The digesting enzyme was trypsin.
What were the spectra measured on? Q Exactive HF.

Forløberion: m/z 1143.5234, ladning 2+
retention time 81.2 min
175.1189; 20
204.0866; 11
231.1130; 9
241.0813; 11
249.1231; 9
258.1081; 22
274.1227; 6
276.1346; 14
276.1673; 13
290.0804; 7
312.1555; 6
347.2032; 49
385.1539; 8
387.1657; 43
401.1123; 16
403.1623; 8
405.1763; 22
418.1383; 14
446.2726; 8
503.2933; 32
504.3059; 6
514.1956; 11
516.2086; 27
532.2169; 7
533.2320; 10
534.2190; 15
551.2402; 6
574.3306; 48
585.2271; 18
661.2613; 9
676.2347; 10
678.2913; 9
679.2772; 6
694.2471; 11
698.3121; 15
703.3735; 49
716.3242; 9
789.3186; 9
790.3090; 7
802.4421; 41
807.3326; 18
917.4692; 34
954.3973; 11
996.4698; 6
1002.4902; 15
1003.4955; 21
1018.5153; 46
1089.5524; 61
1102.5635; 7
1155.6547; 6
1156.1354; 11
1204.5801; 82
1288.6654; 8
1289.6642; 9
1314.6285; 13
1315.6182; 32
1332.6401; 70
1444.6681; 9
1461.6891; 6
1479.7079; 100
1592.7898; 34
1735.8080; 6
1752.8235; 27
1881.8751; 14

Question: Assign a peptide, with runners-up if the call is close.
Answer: EFQEC[+57.0215]LFQDATDVEAGVATR, probability 0.98

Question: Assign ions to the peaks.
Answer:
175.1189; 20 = y1
204.0866; 11 = n/a
231.1130; 9 = n/a
241.0813; 11 = n/a
249.1231; 9 = a2
258.1081; 22 = internal QE
274.1227; 6 = internal C[+57.0215]L
276.1346; 14 = internal FQ
276.1673; 13 = y2
290.0804; 7 = internal EC[+57.0215]
312.1555; 6 = n/a
347.2032; 49 = y3
385.1539; 8 = internal EC[+57.0215]L-H2O
387.1657; 43 = b3-H2O
401.1123; 16 = n/a
403.1623; 8 = internal EC[+57.0215]L
405.1763; 22 = b3
418.1383; 14 = internal QEC[+57.0215]
446.2726; 8 = y4
503.2933; 32 = y5
504.3059; 6 = n/a
514.1956; 11 = n/a
516.2086; 27 = b4-H2O
532.2169; 7 = n/a
533.2320; 10 = n/a
534.2190; 15 = b4
551.2402; 6 = n/a
574.3306; 48 = y6
585.2271; 18 = n/a
661.2613; 9 = n/a
676.2347; 10 = b5-H2O
678.2913; 9 = n/a
679.2772; 6 = n/a
694.2471; 11 = b5
698.3121; 15 = n/a
703.3735; 49 = y7
716.3242; 9 = n/a
789.3186; 9 = b6-H2O
790.3090; 7 = b6-NH3
802.4421; 41 = y8
807.3326; 18 = b6
917.4692; 34 = y9
954.3973; 11 = b7
996.4698; 6 = n/a
1002.4902; 15 = n/a
1003.4955; 21 = n/a
1018.5153; 46 = y10
1089.5524; 61 = y11
1102.5635; 7 = n/a
1155.6547; 6 = n/a
1156.1354; 11 = n/a
1204.5801; 82 = y12
1288.6654; 8 = n/a
1289.6642; 9 = n/a
1314.6285; 13 = y13-H2O
1315.6182; 32 = y13-NH3
1332.6401; 70 = y13
1444.6681; 9 = n/a
1461.6891; 6 = y14-H2O
1479.7079; 100 = y14
1592.7898; 34 = y15
1735.8080; 6 = y16-NH3
1752.8235; 27 = y16
1881.8751; 14 = y17

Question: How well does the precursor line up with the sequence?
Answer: From the calculated m/z, 1143.5208, an error of +2.3 ppm follows.

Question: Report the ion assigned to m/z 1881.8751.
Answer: Ion y17 is the peak at m/z 1881.8751: the last 17 residues (ECLFQDATDVEAGVATR), charge 1+.